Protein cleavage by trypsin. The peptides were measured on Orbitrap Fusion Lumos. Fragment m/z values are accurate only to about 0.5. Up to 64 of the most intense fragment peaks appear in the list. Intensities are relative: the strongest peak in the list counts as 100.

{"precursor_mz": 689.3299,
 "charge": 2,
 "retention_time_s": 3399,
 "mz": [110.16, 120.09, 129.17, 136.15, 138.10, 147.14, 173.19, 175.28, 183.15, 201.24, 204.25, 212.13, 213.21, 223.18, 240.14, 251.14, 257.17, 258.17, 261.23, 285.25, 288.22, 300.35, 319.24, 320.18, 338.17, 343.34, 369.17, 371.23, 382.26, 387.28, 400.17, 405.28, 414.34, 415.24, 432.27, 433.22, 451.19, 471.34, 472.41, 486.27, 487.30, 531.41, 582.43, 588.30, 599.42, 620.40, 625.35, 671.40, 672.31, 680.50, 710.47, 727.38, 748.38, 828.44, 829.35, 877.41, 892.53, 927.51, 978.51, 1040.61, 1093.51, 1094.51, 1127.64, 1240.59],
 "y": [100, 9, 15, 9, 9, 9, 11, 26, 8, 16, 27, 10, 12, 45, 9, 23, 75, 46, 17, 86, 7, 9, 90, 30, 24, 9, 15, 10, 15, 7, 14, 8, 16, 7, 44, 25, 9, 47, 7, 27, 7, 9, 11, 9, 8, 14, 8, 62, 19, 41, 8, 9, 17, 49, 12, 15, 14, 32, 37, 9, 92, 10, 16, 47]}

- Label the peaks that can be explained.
  * 288.22 = y2 +LR
* 620.40 = y5 +ANF
* 748.38 = y6 +Q
* 877.41 = y7 +E
* 978.51 = y8 +T
* 1093.51 = y9 +D
* 1240.59 = y10 +F
* 285.25 = b2 +HF
* 400.17 = b3 +D
* 829.35 = b7
* 382.26 = b3-18
* 257.17 = a2
* 680.50 = precursor-18^2+
* 120.09 = F immonium
* 1094.51 = y9 isotope

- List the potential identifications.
  * HFDTEQANFLR [99%]

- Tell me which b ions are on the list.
  b2, b3 and b7.

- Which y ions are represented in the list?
  y2, y5, y6, y7, y8, y9 and y10.

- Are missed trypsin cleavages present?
  No missed sites.

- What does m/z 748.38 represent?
  m/z 748.38 corresponds to y6, i.e. the last 6 residues (QANFLR), charge 1+.